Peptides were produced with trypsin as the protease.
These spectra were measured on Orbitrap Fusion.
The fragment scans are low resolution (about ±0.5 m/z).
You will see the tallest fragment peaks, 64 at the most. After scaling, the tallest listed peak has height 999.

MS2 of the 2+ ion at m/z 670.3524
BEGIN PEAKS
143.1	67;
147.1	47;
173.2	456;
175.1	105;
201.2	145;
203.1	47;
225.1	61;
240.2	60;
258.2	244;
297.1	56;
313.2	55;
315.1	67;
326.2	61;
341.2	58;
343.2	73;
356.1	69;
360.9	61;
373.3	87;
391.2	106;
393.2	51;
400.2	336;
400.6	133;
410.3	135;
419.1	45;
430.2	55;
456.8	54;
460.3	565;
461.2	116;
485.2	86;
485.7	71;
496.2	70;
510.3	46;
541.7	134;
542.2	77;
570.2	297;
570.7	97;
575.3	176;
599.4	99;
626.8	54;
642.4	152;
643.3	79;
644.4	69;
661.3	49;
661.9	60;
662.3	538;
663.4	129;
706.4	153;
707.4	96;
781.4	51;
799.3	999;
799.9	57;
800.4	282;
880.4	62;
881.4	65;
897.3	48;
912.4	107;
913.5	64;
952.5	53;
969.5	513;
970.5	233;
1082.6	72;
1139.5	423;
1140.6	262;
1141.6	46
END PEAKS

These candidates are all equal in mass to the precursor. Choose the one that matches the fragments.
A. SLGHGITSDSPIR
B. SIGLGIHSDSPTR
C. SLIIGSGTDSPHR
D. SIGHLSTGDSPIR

It is B, SIGLGIHSDSPTR. b and y ions matched: 8 for A, 19 for B, 8 for C and 10 for D.

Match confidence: 99%
Annotated peaks: a2 = 173.2, y1 = 175.1, b2 = 201.2, b3-H2O = 240.2, b3 = 258.2, a4 = 343.2, y3-NH3 = 356.1, y3 = 373.3, y7-H2O²⁺ = 391.2, y7²⁺ = 400.2, b5-H2O = 410.3, y8²⁺ = 456.8, y4 = 460.3, y4 M+1 = 461.2, y9²⁺ = 485.2, y10²⁺ = 541.7, y11²⁺ = 570.2, y5 = 575.3, y12²⁺ = 626.8, y6 = 662.3, y6 M+1 = 663.4, y7-H2O = 781.4, y7 = 799.3, b9 = 880.4, y8 = 912.4, y8 M+1 = 913.5, y9-NH3 = 952.5, y9 = 969.5, y9 M+1 = 970.5, y10 = 1082.6, y11 = 1139.5, y11 M+1 = 1140.6